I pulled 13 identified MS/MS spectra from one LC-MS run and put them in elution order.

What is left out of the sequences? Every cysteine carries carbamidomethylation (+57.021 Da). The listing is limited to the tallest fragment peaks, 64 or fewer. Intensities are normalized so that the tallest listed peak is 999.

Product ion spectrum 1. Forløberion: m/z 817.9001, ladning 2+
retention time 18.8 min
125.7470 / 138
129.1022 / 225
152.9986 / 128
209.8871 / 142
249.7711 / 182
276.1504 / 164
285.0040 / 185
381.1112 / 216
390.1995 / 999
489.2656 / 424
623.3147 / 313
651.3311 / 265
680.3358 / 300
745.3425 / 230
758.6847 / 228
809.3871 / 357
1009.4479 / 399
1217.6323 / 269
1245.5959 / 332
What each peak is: 129.1022: y1-18, 276.1504: y2, 390.1995: y3, 489.2656: y4, 623.3147: b12^2, 651.3311: b7, 680.3358: b13^2, 809.3871: precursor-17^2, 1245.5959: b12
Likeliest peptide: RGAAASHTQEHVNEK, fairly high, 90%
From protein: Calpastatin (Cast, P27321)

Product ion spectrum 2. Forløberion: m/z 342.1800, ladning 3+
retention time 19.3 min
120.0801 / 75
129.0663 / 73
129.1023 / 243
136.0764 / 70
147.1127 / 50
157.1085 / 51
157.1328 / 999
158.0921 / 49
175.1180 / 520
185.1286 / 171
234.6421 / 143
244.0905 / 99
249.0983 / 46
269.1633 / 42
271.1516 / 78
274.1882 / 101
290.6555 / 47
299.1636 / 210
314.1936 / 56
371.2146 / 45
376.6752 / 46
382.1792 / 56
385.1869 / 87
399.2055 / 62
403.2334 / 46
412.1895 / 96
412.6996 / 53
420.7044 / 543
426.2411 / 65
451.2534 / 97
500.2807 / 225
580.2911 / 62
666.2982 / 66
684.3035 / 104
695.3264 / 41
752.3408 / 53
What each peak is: 129.0663: int. AG, 157.1085: y1-18, 157.1328: a2, 158.0921: y1-17, 175.1180: y1, 185.1286: b2, 234.6421: y3^2, 244.0905: int. AGD, 299.1636: y4^2, 314.1936: y2-17, 376.6752: y6-17^2, 385.1869: y6^2, 412.1895: y7-17^2, 420.7044: y7^2, 451.2534: y3-17, 580.2911: y4-17, 752.3408: y6-17
Likeliest peptide: AIAGDEHRR, high, 99%

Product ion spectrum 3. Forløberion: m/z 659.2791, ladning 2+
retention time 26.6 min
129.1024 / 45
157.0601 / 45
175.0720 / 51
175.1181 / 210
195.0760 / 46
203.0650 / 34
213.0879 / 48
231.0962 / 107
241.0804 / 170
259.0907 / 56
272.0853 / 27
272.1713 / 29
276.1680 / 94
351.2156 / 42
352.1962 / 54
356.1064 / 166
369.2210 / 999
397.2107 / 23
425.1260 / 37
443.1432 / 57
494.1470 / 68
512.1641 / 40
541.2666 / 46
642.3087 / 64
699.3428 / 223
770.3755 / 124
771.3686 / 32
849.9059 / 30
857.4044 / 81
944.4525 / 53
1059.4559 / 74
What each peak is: 157.0601: int. SS-18, 175.0720: int. SS, 175.1181: y1, 203.0650: int. DS, 231.0962: a2, 241.0804: b2-18, 259.0907: b2, 272.1713: y2, 352.1962: y3-17, 356.1064: b3-18, 369.2210: y3, 443.1432: b4-18, 541.2666: y5, 642.3087: y6, 699.3428: y7, 770.3755: y8, 857.4044: y9, 944.4525: y10, 1059.4559: y11
Likeliest peptide: EEDSSAGTGDPPR, high, 99%
From protein: Ubiquitin carboxyl-terminal hydrolase (Usp5, A6ILL7)

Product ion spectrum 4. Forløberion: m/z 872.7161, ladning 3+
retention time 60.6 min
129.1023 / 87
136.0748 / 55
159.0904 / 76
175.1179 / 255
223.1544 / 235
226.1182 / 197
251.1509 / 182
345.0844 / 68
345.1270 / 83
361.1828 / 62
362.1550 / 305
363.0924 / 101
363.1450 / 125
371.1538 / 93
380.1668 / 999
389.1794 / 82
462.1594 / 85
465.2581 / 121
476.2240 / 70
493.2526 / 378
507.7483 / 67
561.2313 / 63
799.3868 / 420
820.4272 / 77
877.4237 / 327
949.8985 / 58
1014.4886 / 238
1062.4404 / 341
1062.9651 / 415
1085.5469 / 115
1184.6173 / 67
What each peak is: 136.0748: Y immonium, 159.0904: W immonium, 175.1179: y1, 223.1544: int. HI-28, 226.1182: int. PQ, 251.1509: int. HI, 361.1828: y3, 362.1550: b3-18, 363.1450: b3-17, 380.1668: b3, 389.1794: int. PQY, 465.2581: a4, 476.2240: b4-17, 493.2526: b4, 507.7483: y10^2, 820.4272: y8, 877.4237: y9, 949.8985: y17^2, 1014.4886: y10, 1062.4404: y19^2, 1085.5469: y11
Likeliest peptide: NQHIPQYCGSCWAHGSTSALADR, fairly high, 90%
From protein: Cathepsin Z (Ctsz, Q9R1T3)

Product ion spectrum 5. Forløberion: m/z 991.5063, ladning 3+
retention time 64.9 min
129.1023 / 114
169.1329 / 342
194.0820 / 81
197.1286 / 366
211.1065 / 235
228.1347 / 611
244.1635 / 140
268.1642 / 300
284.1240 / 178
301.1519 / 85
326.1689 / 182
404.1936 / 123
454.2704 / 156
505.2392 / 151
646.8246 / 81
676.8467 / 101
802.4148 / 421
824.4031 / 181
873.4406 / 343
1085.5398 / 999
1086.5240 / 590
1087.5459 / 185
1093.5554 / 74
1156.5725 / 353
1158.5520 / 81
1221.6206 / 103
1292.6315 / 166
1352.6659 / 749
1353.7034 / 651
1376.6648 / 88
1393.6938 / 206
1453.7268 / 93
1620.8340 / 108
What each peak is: 129.1023: y1-18, 169.1329: int. PV-28, 197.1286: int. PV, 211.1065: b2-17, 228.1347: b2, 244.1635: y2, 268.1642: int. PVA, 284.1240: int. PEG, 301.1519: y5-17^2, 326.1689: int. PVE, 404.1936: y3, 505.2392: y4, 676.8467: y13^2, 802.4148: y7, 873.4406: y8, 1085.5398: y10, 1156.5725: y11, 1352.6659: y13, 1453.7268: y14, 1620.8340: b16
Likeliest peptide: VQPVEKPEGSPATQATPVAPDAPSITCPK, fairly high, 90%
From protein: Procollagen C-endopeptidase enhancer 1 (Pcolce, O08628)

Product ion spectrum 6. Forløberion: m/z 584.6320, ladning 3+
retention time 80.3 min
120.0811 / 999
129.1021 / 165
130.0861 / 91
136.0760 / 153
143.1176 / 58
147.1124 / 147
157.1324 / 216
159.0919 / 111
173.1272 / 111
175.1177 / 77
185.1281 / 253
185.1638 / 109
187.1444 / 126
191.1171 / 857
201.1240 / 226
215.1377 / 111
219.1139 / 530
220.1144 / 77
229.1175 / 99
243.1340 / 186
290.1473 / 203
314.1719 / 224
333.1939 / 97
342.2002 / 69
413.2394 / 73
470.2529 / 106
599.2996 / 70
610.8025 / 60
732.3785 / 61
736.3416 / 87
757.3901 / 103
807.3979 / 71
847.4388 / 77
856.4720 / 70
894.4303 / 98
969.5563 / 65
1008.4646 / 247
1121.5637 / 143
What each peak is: 120.0811: F immonium, 129.1021: y1-18, 130.0861: y1-17, 147.1124: y1, 157.1324: int. AL-28, 159.0919: W immonium, 185.1281: int. AL, 191.1171: a2, 201.1240: int. EV-28, 219.1139: b2, 229.1175: int. EV, 243.1340: int. LE, 290.1473: b3, 314.1719: int. ALE, 333.1939: y2, 413.2394: int. ALEV, 470.2529: y3, 599.2996: y4, 610.8025: y10^2, 736.3416: y5, 807.3979: y6, 894.4303: y7, 1008.4646: y8, 1121.5637: y9
Likeliest peptide: AFALEVINSAHEHWK, high, 99%
From protein: inorganic diphosphatase (Ppa2, D4A830)

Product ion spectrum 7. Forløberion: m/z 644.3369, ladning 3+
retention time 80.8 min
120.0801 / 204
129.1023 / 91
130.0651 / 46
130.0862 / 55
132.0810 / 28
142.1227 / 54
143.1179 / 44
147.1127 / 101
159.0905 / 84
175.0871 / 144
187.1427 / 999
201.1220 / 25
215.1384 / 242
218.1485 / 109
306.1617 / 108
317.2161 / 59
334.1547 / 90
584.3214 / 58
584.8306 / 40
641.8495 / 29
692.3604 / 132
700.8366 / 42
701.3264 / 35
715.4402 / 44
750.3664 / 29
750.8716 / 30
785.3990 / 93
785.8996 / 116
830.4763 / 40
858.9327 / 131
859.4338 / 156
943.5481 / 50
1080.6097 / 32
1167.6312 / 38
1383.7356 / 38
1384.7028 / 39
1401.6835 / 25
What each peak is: 120.0801: F immonium, 129.1023: y1-18, 130.0862: y1-17, 147.1127: y1, 159.0905: W immonium, 187.1427: a2, 201.1220: y2-17, 215.1384: b2, 218.1485: y2, 317.2161: y3, 334.1547: int. FW, 584.3214: y10^2, 692.3604: y12^2, 715.4402: y6, 785.3990: y13^2, 785.8996: y13^2 isotope, 830.4763: y7, 858.9327: y14^2, 859.4338: y14^2 isotope, 943.5481: y8, 1080.6097: y9, 1167.6312: y10, 1383.7356: y12
Likeliest peptide: TIFWTDSHLDRIEVAK, high, 99%
From protein: Nidogen 1 (Nid1, F1LM84)

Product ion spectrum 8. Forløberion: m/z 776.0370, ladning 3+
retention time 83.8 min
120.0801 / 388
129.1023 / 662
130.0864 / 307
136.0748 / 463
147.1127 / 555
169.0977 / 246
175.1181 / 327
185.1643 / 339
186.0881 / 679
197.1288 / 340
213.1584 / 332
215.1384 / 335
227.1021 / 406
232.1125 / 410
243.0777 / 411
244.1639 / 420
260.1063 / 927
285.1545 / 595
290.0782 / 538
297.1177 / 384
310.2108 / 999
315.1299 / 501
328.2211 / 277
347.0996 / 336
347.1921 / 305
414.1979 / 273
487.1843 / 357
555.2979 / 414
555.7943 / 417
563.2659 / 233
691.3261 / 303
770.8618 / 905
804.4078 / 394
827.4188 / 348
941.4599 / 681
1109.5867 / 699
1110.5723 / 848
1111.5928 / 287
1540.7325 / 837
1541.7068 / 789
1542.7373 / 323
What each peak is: 129.1023: y1-18, 130.0864: y1-17, 147.1127: y1, 232.1125: a2, 260.1063: b2, 285.1545: int. GQV, 297.1177: int. EGQ-18, 310.2108: int. VLP, 315.1299: int. EGQ, 347.0996: int. CEG, 347.1921: y3, 414.1979: int. EGQV, 487.1843: int. PEME, 563.2659: y5, 691.3261: y6, 770.8618: y13^2, 804.4078: y7, 827.4188: y14^2, 941.4599: y8, 1540.7325: y13
Likeliest peptide: VCEGQVLPEMEIHLQTDAEK, fairly high, 90%
From protein: Heat shock protein 75 kDa, mitochondrial (Trap1, Q5XHZ0)

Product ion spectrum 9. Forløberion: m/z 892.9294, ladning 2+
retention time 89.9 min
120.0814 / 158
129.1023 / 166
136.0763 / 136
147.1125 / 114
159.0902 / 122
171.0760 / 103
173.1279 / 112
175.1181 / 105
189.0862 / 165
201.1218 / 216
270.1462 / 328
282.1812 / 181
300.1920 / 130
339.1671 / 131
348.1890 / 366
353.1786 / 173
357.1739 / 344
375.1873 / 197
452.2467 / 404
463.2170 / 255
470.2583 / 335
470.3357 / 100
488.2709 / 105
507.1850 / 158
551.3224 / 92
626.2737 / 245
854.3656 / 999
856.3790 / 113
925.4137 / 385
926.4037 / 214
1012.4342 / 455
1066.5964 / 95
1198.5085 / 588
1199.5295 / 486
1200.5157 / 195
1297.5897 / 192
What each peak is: 129.1023: y1-18, 136.0763: Y immonium, 147.1125: y1, 159.0902: W immonium, 171.0760: b2-18, 173.1279: int. TV-28, 189.0862: b2, 201.1218: int. TV, 270.1462: b3-18, 282.1812: int. VSL-18, 300.1920: int. VSL, 348.1890: y4, 357.1739: b4-18, 375.1873: b4, 463.2170: y5, 470.2583: b5-18, 488.2709: b5, 626.2737: y6, 854.3656: y8, 925.4137: y9, 1012.4342: y10, 1198.5085: y11, 1297.5897: y12
Likeliest peptide: STVSLVWSAPMYDGGSK, high, 99%
From protein: Titin (Ttn, A0A8I5ZUN3)

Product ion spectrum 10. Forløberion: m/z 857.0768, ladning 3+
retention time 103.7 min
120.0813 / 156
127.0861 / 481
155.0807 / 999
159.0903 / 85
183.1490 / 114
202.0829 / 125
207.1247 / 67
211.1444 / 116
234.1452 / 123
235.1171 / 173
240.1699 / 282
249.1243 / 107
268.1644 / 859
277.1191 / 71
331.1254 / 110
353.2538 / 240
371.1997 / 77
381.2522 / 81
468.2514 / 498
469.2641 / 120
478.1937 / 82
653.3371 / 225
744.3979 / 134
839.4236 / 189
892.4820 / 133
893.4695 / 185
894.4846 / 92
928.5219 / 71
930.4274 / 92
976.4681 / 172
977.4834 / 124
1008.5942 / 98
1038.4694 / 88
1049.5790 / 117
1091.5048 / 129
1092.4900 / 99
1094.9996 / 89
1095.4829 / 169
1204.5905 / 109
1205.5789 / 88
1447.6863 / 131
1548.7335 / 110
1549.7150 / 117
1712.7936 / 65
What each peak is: 120.0813: F immonium, 127.0861: a2, 155.0807: b2, 159.0903: W immonium, 183.1490: int. PL-28, 202.0829: int. NS, 207.1247: int. PH-28, 211.1444: int. PL, 234.1452: y2, 235.1171: int. PH, 240.1699: a3, 249.1243: int. EF-28, 268.1644: b3, 277.1191: int. EF, 331.1254: int. NSE, 353.2538: a4, 371.1997: y3, 381.2522: b4, 468.2514: y4, 478.1937: int. NSEF, 653.3371: y6, 839.4236: y7, 976.4681: y8, 1091.5048: y9, 1094.9996: y18^2, 1204.5905: y10, 1447.6863: y12, 1548.7335: y13, 1712.7936: b15-18
Likeliest peptide: GPLINSEFYTGWLDHWGQPHSK, high, 99%
From protein: Beta-galactosidase (Glb1, A6I3N5)

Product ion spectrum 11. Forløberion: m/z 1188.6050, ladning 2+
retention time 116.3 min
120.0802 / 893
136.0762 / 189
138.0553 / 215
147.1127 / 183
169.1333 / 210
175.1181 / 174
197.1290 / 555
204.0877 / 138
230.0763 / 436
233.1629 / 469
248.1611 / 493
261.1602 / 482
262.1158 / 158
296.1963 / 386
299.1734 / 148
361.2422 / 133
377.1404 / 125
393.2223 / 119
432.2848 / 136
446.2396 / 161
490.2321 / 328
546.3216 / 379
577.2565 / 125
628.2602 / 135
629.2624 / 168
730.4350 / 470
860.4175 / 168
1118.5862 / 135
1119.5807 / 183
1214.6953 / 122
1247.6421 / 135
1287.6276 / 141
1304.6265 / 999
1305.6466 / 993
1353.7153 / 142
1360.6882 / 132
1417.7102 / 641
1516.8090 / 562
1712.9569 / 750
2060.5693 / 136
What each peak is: 120.0802: F immonium, 147.1127: y1, 169.1333: int. PV-28, 197.1290: int. PV, 230.0763: int. ND, 233.1629: a2, 248.1611: y2, 261.1602: b2, 296.1963: int. PVV, 299.1734: int. ALN, 361.2422: y3, 432.2848: y4, 490.2321: b4, 546.3216: y5, 577.2565: b5, 730.4350: y7, 860.4175: b8, 1118.5862: y10, 1119.5807: y10 isotope, 1247.6421: y11, 1287.6276: y12-17, 1304.6265: y12, 1417.7102: y13, 1516.8090: y14
Likeliest peptide: LFNDSSPVVLGESWDALNAITK, high, 99%

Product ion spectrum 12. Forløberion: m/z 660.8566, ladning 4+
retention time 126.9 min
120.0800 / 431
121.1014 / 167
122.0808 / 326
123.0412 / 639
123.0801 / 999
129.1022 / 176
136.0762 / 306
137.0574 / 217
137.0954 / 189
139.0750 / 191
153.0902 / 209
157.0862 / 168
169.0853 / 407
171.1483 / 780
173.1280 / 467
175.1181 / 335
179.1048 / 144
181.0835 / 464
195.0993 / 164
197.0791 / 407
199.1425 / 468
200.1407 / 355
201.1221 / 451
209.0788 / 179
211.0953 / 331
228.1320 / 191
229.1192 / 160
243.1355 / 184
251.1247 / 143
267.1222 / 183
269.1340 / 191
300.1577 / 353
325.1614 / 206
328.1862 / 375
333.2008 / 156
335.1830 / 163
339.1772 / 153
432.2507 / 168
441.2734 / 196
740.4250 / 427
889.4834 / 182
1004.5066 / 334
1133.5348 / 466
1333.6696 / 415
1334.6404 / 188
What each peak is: 171.1483: a2, 175.1181: y1, 199.1425: b2, 300.1577: int. LAD, 328.1862: b3, 432.2507: y3, 441.2734: b4, 740.4250: b7, 889.4834: y7, 1004.5066: y8, 1133.5348: y9, 1333.6696: y11
Likeliest peptide: VVELLADIVQNISLEDSQIEKER, fairly high, 90%
From protein: Cytochrome b-c1 complex subunit 1, mitochondrial (Uqcrc1, Q68FY0)

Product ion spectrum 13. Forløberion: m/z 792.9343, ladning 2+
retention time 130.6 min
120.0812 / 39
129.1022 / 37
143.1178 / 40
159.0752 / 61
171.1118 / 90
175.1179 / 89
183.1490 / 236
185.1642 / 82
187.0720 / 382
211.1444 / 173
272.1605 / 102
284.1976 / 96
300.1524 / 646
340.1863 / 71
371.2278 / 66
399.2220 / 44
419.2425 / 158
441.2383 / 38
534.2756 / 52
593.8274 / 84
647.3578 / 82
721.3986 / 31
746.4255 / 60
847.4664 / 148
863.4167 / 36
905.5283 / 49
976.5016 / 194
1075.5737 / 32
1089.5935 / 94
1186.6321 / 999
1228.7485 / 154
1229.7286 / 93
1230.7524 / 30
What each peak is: 159.0752: a2, 175.1179: y1, 183.1490: int. PL-28, 187.0720: b2, 211.1444: int. PL, 272.1605: a3, 300.1524: b3, 340.1863: int. PLE, 371.2278: a4, 399.2220: b4, 419.2425: y3, 534.2756: y4, 593.8274: y10^2, 647.3578: y5, 746.4255: y6, 847.4664: y7, 976.5016: y8, 1089.5935: y9, 1186.6321: y10
Likeliest peptide: GELVPLETVLDMLR, high, 99%

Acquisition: In terms of species, the sample is from Rattus norvegicus. The digesting enzyme was trypsin. Mass spectrometer used: Q Exactive.